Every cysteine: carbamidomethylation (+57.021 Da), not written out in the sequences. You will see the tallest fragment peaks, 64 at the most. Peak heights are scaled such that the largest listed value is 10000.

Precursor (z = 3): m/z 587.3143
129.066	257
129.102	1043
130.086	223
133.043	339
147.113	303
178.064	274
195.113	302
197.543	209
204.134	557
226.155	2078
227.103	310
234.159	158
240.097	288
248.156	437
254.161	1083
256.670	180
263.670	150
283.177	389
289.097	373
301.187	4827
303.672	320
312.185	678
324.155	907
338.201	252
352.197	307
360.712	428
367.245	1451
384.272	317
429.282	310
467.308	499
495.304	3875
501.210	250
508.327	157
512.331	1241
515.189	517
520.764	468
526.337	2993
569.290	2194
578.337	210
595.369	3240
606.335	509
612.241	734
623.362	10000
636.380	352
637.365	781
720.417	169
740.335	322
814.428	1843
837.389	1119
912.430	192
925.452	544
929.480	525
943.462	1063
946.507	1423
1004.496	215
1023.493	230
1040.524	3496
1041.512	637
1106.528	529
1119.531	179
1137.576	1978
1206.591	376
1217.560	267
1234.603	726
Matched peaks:
623.362 → b5+
301.187 → y3+
495.304 → b4+
1040.524 → y9+
595.369 → a5+
526.337 → y5+
569.290 → y10++
226.155 → internal PK
1137.576 → y10+
814.428 → y7+
367.245 → b3+
946.507 → b8+
254.161 → b2+
943.462 → y8+
129.102 → y1-H2O+
324.155 → internal PPE
637.365 → y6-NH3+
612.241 → internal PPECQ
1234.603 → b10+
312.185 → b5++
204.134 → y2+
925.452 → y8-H2O+
929.480 → b8-NH3+
515.189 → internal PECQ
606.335 → b5-NH3+
467.308 → a4+
520.764 → y9++
248.156 → b4++
360.712 → b6++
283.177 → y3-H2O+
289.097 → internal CQ
133.043 → imm(C(cam))
740.335 → internal PECQPK
303.672 → b5-NH3++
227.103 → internal PE
429.282 → y4+
352.197 → b6-NH3++
147.113 → y1+
195.113 → internal PP
1023.493 → y9-NH3+
130.086 → y1-NH3+
720.417 → b6+
263.670 → y5++
Proposed sequence: RPIQQPPECQPKPGK
Confidence in the match: firm, 99%
Mods: only the fixed ones | Monoisotopic mass: 1758.9199 Da | Precursor error: +0.7 ppm | Share of listed intensity explained: 88% | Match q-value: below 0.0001 | Neutral mass: 1758.921 Da | Order not shown by the fragments: R1-P2, C9-Q10

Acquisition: Material from Sordaria macrospora was analysed. Sample details: strain: R19027 (wild type); genotype: wild type; genome: PRJNA391581; material: mycelium; time: 7 days; medium: BMM liquid medium; method: trypsin digestion, pH 8. Proteolytic enzyme: trypsin.